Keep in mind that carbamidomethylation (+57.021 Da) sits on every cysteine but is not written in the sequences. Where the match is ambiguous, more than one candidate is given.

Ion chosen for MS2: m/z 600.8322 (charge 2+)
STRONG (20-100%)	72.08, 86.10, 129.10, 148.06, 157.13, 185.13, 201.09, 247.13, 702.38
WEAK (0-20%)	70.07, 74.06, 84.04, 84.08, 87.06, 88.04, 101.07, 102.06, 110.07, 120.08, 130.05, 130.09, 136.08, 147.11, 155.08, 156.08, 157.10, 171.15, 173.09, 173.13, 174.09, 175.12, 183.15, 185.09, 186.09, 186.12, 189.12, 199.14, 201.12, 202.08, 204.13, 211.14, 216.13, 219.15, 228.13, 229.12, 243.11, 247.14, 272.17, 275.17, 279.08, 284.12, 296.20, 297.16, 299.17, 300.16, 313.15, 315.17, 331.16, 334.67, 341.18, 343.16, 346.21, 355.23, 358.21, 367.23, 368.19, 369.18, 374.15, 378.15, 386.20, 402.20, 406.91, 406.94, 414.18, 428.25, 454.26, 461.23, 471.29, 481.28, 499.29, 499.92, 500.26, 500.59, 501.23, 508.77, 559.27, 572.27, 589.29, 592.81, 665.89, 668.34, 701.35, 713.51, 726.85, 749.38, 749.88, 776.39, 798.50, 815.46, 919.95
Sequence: IANSLIQDAQK [secure]
Modified residues: none
Error: -1.0 ppm
Share of listed intensity explained: 47%
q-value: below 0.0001
Precursor neutral mass: 1199.650 Da
Order not shown by the fragments: I1-A2
What each peak is: 84.04: imm Q-NH3 | 84.08: imm K-NH3 | 86.10: imm L/I | 87.06: imm N | 88.04: imm D | 101.07: imm Q | 129.10: y1-H2O | 130.09: y1-NH3 | 147.11: y1 | 157.13: a2 | 185.13: b2 | 275.17: y2 | 297.16: internal NSL-H2O | 299.17: b3 | 315.17: internal NSL | 346.21: y3 | 355.23: internal LIQ | 358.21: a4 | 368.19: b4-H2O | 369.18: b4-NH3 | 386.20: b4 | 428.25: internal NSLI | 461.23: y4 | 471.29: a5 | 481.28: b5-H2O | 499.29: b5 | 500.26: y9-NH3++ | 508.77: y9++ | 572.27: y5-NH3 | 589.29: y5 | 702.38: y6 | 815.46: y7

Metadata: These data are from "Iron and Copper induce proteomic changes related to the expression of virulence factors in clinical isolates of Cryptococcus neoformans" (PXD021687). The analysed material came from Cryptococcus neoformans VNI. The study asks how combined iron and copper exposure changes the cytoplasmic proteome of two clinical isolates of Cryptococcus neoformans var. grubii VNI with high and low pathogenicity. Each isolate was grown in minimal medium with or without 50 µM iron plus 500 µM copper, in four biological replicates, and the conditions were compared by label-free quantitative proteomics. Sample details: strain: clinical isolate 2807 (VNI); material: cytoplasmic protein extract of yeast cells; medium: minimal medium. Digestion was done with trypsin. Data were collected on Q Exactive HF.